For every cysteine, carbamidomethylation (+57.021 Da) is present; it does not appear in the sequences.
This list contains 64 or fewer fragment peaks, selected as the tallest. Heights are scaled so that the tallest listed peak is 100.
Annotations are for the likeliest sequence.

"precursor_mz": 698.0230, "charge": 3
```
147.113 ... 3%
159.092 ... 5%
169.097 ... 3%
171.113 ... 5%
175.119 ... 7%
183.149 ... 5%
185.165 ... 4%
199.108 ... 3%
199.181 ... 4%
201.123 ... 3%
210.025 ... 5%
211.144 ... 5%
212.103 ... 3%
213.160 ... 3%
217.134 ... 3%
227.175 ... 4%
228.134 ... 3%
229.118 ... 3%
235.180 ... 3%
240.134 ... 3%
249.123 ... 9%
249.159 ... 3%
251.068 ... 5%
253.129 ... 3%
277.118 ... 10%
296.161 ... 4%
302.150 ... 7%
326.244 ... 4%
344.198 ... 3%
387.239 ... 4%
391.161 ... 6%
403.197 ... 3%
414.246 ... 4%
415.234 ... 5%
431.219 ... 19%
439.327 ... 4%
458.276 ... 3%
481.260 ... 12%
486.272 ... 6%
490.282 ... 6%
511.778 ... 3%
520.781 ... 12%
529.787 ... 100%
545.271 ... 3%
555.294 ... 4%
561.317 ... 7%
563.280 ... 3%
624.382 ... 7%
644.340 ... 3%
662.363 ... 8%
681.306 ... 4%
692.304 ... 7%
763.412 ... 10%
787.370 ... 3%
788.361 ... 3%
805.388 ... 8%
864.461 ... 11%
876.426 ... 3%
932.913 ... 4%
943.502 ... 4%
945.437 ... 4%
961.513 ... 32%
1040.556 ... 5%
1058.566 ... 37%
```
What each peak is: no ion series assigned
Proposed peptide: not identified
Measured neutral mass: 2091.047 Da

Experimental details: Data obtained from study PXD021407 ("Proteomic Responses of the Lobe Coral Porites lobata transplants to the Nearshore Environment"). Origin (species): Porites lobata. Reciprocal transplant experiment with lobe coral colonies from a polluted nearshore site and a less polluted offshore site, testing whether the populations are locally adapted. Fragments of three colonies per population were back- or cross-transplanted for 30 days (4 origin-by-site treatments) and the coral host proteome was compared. Recorded for this sample: material: coral fragment; extract: host S9 post-mitochondrial protein fraction, tryptic digest. Proteins were subjected to digestion with trypsin. Instrument: Q Exactive (fragmentation by HCD).